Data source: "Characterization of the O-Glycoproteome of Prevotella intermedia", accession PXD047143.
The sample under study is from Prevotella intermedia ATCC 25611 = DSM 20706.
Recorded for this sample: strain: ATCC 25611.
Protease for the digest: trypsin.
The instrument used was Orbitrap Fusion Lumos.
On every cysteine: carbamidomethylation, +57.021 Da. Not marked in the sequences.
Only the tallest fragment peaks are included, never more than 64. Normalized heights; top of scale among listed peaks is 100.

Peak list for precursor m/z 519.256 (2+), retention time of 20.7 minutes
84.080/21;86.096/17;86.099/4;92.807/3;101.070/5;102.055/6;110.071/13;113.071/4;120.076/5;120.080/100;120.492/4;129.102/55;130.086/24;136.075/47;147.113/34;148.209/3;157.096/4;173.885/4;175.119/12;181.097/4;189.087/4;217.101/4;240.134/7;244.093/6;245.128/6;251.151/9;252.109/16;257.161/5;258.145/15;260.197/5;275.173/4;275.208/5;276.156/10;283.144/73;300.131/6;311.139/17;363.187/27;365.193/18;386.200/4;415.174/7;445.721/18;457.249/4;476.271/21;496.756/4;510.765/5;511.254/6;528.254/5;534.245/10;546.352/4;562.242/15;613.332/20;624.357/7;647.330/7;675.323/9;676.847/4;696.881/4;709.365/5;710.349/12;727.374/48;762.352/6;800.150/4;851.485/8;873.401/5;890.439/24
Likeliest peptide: FYNHISEK
Assignment confidence: 99%
Elemental formula: C48H68N12O14; Monoisotopic mass: 1036.4978 Da; Cleavages seen: 7 of 7; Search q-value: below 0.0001; Neutral mass: 1036.497 Da; Order not fixed by the main ion series: none
Fragment assignments: 147.113 is y1, 276.156 is y2, 363.187 is y3, 476.271 is y4, 613.332 is y5, 727.374 is y6, 890.439 is y7, 445.721 is y7²⁺, 311.139 is b2, 562.242 is b4, 675.323 is b5, 762.352 is b6, 129.102 is y1-H2O, 130.086 is y1-NH3, 258.145 is y2-H2O, 709.365 is y6-H2O, 710.349 is y6-NH3, 283.144 is a2, 534.245 is a4, 647.330 is a5, 251.151 is int HI, 252.109 is int NH, 365.193 is int NHI, 415.174 is int YNH, 528.254 is int YNHI, 84.080 is Imm-K-NH3, 86.096 is Imm-L/I, 102.055 is Imm-E, 110.071 is Imm-H, 120.080 is Imm-F, 136.075 is Imm-Y